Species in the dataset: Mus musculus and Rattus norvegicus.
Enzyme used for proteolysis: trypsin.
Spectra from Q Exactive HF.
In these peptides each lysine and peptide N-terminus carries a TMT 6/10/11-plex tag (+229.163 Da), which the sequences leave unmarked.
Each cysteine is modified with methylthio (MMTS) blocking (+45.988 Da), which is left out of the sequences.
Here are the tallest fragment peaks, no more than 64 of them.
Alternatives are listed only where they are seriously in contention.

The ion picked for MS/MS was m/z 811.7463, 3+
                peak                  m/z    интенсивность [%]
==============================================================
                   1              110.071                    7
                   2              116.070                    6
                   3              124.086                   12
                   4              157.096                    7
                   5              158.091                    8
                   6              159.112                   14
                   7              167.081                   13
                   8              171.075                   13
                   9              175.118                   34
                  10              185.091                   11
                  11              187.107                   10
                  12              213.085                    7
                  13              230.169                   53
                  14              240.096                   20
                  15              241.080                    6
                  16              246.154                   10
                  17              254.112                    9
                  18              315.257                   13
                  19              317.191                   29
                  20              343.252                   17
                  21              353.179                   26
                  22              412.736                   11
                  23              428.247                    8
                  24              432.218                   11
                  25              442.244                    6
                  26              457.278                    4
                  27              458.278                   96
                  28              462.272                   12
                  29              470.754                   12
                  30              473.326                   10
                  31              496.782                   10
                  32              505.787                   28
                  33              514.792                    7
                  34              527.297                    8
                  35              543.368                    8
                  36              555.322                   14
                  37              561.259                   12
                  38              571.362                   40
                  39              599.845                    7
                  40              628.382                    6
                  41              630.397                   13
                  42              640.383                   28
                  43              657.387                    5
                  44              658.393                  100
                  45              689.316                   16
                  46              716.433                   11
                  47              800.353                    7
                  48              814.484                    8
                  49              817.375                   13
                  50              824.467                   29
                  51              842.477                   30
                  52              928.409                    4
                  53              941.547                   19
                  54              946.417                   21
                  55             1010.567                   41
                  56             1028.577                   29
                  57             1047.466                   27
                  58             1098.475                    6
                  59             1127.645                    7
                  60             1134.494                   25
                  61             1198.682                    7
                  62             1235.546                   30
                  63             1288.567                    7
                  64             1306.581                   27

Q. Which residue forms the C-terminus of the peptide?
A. Arginine [R].

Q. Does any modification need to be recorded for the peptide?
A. No, there is none to report.

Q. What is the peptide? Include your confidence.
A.
* LDLSPSVSVATSTEQQEDAAR - near certain

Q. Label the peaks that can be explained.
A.
- 157.096: int(SP-CO)
- 158.091: y1-NH3
- 159.112: int(SV-CO)
- 167.081: int(SP-H2O)
- 175.118: y1
- 185.091: int(SP)
- 187.107: int(SV)
- 230.169: tag ion
- 246.154: y2
- 315.257: a1
- 317.191: y3
- 343.252: b1
- 432.218: y4
- 458.278: b2
- 543.368: a3
- 561.259: y5
- 571.362: b3
- 630.397: a4
- 640.383: b4-H2O
- 658.393: b4
- 689.316: y6
- 800.353: y7-NH3
- 814.484: a6
- 817.375: y7
- 824.467: b6-H2O
- 842.477: b6
- 928.409: y8-H2O
- 941.547: b7
- 946.417: y8
- 1010.567: b8-H2O
- 1028.577: b8
- 1047.466: y9
- 1127.645: b9
- 1134.494: y10
- 1198.682: b10
- 1235.546: y11
- 1288.567: y12-H2O
- 1306.581: y12